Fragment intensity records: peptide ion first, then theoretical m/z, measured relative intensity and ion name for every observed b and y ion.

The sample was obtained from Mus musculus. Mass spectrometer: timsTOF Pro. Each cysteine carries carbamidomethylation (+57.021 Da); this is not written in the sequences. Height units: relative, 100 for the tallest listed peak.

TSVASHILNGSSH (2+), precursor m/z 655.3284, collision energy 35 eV
359.193 36 b4
387.162 30 y4
446.225 40 b5
501.205 22 y5
583.283 59 b6
614.289 100 y6
696.367 42 b7
727.373 83 y7
809.452 19 b8
864.432 6 y8
923.495 36 b9
951.464 17 y9
980.516 30 b10
1022.501 54 y10
1067.548 14 b11

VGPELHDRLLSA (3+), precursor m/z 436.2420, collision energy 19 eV
374.685 9 b7++
383.193 10 b4
452.735 9 b8++
462.767 11 y8++
509.277 11 b9++
527.288 11 y9++
559.356 8 y5
565.819 12 b10++
575.814 69 y10++
604.325 100 y11++
609.336 12 b11++
674.383 13 y6
748.362 9 b7
811.442 7 y7
924.526 5 y8
1017.548 3 b9
1053.569 5 y9

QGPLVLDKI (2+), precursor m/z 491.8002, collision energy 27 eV
375.224 75 y3
396.224 53 b4
488.308 77 y4
587.376 89 y5
700.460 100 y6
723.404 56 b7
797.513 11 y7
851.499 66 b8
854.535 51 y8

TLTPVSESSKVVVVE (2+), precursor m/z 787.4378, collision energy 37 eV
316.187 100 b3
346.197 53 y3
445.266 27 y4
512.308 89 b5
544.334 83 y5
672.429 40 y6
728.383 29 b7
975.536 59 y9
1062.568 16 y10